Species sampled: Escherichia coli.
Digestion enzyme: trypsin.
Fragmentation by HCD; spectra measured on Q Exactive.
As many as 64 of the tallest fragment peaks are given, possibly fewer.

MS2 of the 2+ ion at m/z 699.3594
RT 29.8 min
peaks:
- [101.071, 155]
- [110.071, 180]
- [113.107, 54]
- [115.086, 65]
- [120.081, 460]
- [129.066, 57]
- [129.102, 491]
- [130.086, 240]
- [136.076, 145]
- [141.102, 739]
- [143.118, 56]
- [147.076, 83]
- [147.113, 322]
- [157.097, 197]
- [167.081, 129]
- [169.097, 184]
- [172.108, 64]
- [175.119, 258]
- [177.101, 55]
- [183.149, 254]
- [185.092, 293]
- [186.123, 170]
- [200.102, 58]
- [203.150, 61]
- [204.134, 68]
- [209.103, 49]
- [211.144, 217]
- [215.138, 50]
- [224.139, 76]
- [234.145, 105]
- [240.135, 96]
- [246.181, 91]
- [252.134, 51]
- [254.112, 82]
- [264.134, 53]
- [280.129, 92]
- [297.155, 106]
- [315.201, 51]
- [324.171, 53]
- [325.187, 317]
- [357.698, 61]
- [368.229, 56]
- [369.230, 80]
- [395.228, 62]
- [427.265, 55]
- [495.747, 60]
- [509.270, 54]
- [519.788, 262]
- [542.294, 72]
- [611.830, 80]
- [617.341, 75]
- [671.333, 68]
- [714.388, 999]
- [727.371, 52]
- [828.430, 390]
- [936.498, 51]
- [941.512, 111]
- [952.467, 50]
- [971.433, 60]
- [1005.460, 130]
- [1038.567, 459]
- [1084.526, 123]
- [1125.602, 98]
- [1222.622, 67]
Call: K(+57.02)QIDEYGNFVK (prob. 55%) / (+57.02)-KQIDEYGNFVK (prob. 35%)
From protein: Aspartate--tRNA ligase (aspS, Q8XCI7)
Species: Escherichia coli
Assignments, assuming the first: 129.102 (y1-H2O) | 120.081 (imm F) | 147.113 (y1) | 130.086 (y1-NH3) | 101.071 (imm Q) | 136.076 (imm Y) | 1005.460 (b8) | 1084.526 (y9) | 297.155 (b2-NH3) | 246.181 (y2) | 542.294 (b4) | 671.333 (b5) | 971.433 (y8) | 427.265 (b3) | 727.371 (y6)